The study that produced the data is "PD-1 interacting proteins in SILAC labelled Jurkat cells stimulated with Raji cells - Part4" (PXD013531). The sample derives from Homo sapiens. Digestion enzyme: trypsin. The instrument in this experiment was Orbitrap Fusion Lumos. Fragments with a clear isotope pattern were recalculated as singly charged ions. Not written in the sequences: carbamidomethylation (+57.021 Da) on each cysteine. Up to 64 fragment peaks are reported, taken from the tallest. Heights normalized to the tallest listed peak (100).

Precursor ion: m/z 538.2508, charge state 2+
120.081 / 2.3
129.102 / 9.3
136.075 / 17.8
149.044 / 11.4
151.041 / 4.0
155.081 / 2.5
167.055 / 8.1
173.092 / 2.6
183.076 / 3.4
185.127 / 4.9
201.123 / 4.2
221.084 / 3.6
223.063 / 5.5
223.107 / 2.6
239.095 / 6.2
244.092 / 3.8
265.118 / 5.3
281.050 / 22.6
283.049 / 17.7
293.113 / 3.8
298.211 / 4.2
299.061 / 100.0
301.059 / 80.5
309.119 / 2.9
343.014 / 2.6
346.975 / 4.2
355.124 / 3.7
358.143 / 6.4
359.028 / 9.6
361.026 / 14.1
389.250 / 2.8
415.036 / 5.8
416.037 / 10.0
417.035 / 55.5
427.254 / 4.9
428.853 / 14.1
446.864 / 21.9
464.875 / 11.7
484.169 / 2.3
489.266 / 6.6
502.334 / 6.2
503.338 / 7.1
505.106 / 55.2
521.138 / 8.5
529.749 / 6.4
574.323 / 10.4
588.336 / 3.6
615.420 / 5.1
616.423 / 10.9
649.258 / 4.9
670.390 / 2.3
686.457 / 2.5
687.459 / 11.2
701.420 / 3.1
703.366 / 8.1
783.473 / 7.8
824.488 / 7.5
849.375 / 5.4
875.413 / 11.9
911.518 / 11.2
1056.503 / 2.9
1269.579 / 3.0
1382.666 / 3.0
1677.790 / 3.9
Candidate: EAGDEFELR[Label:13C(6)15N(4)]
Confidence: very likely
Alternatives: -
Calculated monoisotopic mass: 1074.4857 Da
Share of listed intensity explained: 8%
Cleavages seen: 6 of 8
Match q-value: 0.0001
Precursor neutral mass: 1074.487 Da
Stretches of unproven order: E1-A2, G3-D4
Fragment ions: 120.081 is imm F | 173.092 is a2 | 183.076 is b2-H2O | 185.127 is y1 | 298.211 is y2 | 355.124 is b4-H2O | 427.254 is y3 | 484.169 is b5-H2O | 574.323 is y4 | 703.366 is y5 | 875.413 is y7